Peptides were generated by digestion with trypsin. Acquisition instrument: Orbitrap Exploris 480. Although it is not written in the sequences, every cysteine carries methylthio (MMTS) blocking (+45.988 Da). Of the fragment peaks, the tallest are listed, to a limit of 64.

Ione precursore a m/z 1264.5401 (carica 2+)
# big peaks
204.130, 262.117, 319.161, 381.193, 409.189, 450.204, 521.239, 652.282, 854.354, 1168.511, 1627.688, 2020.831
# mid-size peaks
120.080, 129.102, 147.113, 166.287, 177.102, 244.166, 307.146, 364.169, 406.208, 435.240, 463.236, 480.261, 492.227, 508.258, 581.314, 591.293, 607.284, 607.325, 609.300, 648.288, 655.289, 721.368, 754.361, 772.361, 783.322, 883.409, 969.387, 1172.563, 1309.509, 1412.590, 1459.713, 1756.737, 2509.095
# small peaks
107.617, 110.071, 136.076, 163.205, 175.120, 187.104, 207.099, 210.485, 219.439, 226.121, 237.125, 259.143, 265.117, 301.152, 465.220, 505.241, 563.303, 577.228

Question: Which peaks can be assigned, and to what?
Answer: 120.080: Imm-F, 129.102: y1-18, 136.076: Imm-Y, 147.113: y1, 177.102: a2, 187.104: y2-17, 237.125: int TY-28, 262.117: b3, 265.117: int TY, 301.152: y3-18, 319.161: y3, 381.193: a4, 409.189: b4, 450.204: y4, 480.261: a5, 508.258: b5, 521.239: y5, 581.314: a6, 591.293: b6-18, 609.300: b6, 652.282: y6, 754.361: b7-18, 772.361: b7, 783.322: y7, 854.354: y8, 883.409: b8-18, 969.387: y9, 1168.511: y11, 1412.590: y13, 1627.688: y15, 1756.737: y16, 2020.831: y18

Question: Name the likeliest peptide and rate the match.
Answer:
- GFGFVTYENTEDAKDAMMAMN(deam)GK [almost certain, 99%]